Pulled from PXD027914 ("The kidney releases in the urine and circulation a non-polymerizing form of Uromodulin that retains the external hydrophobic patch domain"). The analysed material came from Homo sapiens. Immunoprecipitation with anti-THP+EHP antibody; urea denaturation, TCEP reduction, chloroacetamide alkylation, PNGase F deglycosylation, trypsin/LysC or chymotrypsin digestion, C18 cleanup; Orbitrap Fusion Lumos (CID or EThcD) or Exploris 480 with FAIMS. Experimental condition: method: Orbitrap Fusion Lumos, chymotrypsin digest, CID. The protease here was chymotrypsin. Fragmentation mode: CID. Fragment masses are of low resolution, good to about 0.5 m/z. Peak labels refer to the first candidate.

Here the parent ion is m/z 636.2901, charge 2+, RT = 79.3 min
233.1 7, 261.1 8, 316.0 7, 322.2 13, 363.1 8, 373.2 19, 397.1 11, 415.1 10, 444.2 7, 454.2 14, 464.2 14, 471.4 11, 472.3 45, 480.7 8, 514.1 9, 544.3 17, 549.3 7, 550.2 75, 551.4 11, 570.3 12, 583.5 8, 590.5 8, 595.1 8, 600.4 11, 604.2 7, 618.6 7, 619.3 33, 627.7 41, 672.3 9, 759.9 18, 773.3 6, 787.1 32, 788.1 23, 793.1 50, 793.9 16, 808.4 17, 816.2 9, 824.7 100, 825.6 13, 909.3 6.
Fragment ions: 808.4 b8, 464.2 y4, 363.1 y3, 549.3 b6, 909.3 b9
First choice: FAAGTTC(cam)VTTGW
Confidence: uncertain, 55%
Measured neutral mass: 1270.566 Da